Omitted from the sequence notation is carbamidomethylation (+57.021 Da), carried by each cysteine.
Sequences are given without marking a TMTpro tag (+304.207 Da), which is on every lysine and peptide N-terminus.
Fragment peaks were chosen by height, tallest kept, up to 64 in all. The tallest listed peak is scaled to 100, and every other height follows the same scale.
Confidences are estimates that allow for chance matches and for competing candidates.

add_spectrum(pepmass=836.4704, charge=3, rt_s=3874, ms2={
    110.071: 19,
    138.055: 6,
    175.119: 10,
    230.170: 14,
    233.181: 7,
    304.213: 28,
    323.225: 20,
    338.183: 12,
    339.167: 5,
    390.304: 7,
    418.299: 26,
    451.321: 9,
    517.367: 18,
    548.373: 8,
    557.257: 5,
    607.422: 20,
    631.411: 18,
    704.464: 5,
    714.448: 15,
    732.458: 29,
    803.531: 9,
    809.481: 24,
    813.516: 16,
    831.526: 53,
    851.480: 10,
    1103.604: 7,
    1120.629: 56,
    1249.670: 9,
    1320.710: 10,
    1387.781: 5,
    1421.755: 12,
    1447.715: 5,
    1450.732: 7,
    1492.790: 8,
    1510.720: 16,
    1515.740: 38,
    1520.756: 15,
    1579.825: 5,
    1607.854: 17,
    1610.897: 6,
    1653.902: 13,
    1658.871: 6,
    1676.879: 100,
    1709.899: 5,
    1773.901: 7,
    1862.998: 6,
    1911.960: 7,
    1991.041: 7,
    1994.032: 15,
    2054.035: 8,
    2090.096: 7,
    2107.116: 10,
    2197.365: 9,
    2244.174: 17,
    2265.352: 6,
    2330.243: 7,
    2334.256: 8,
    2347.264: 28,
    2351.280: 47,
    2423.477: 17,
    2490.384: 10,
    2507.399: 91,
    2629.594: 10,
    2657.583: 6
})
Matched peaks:
175.119 → y1
304.213 → y2^2
390.304 → a1
418.299 → b1
517.367 → b2
557.257 → internal-PSATAE
607.422 → y2
631.411 → b3
704.464 → a4
714.448 → b4-H2O
732.458 → b4
803.531 → a5
809.481 → y4
813.516 → b5-H2O
831.526 → b5
1103.604 → y7-NH3
1120.629 → y7
1249.670 → y8
1320.710 → y9
1387.781 → b11
1421.755 → y10
1492.790 → y11
1579.825 → y12
1658.871 → y13-H2O
1676.879 → y13
1991.041 → y16
2090.096 → y17
2507.399 → prec
Best hit: LVNTVPSATAEPVDSDKR
Assignment confidence: 0.99
Other possibilities: none
Modifications: only the fixed ones; Molecular formula: C96[13C]14H185N25[15N]4O36; Calculated monoisotopic mass: 2506.3888 Da; Precursor mass error: +0.2 ppm; Neutral mass: 2506.389 Da; Residues whose order the peaks leave open: P12-D14, S15-D16

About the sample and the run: Sample organism: Rattus norvegicus. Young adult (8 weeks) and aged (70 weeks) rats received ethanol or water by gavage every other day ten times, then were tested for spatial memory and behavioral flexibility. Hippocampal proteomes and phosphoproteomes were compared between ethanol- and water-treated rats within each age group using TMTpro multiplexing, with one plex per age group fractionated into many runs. Peptides were produced with trypsin as the protease. The mass spectrometer used for acquisition was Q Exactive HF.